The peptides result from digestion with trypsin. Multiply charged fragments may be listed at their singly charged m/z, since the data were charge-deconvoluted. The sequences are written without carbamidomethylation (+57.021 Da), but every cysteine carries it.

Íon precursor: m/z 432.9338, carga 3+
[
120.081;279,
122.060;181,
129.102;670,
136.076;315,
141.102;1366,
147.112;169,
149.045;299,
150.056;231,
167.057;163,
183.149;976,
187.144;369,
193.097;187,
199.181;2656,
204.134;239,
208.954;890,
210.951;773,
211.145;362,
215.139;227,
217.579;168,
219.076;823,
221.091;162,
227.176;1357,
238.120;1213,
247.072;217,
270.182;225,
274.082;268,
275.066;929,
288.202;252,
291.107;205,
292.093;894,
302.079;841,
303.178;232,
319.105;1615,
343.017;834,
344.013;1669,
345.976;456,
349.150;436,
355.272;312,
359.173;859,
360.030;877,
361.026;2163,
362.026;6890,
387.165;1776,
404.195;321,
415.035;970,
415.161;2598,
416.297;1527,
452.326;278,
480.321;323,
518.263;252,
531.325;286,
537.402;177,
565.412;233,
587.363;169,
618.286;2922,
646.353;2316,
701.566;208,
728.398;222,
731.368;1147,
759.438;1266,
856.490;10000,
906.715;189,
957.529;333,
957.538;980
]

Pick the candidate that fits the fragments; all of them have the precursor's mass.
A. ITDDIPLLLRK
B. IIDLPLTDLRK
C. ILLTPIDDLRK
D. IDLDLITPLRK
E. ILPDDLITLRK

Answer: C (ILLTPIDDLRK). How many b and y ions does each candidate match? 3 for A, 4 for B, 8 for C, 2 for D and 3 for E.

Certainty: confident, 99%
Annotated peaks:
ion	m/z
y1-18	129.10
y1	147.11
a2	199.18
b2	227.18
y3	416.30
y4	531.33
y5	646.35
y6	759.44
y7	856.49
y8	957.54